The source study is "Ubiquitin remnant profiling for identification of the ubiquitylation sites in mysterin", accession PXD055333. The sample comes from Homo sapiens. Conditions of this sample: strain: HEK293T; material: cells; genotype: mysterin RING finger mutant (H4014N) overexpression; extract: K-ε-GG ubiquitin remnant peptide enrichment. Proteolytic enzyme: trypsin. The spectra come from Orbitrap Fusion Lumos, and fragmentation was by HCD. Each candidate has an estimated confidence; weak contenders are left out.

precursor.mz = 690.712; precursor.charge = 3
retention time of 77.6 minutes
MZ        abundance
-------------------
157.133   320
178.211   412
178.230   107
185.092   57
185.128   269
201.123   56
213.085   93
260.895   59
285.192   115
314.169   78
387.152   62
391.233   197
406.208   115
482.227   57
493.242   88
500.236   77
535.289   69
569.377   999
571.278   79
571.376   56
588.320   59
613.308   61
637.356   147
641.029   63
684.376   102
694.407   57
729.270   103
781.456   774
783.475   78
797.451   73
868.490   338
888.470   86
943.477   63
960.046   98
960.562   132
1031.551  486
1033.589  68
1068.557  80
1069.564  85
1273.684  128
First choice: ALEEQLLK[GG]YSPDPVVVR [0.99]
Modifications: a diglycine remnant of ubiquitin on K8
Formula: C93H152N24O29
Theoretical neutral mass: 2069.1157 Da
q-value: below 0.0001
Species: Homo sapiens
Residues the ladder does not order: A1-L2, E4-Q5, P11-D12, P13-R17
Fragment assignments: y(5) at 569.377, y(7) at 781.456, y(9) at 1031.551, y(8) at 868.490, a(2) at 157.133, b(2) at 185.128, y(7)^2+ at 391.233, y(10)^2+ at 637.356, y(10) at 1273.684, K[GG]Y internal at 406.208, y(5)^2+ at 285.192, PD internal at 213.085, K[GG]YS internal at 493.242, b(5) at 571.278, b(3) at 314.169, LEEQ internal at 500.236, b(7) at 797.451, EEQ internal at 387.152, SP internal at 185.092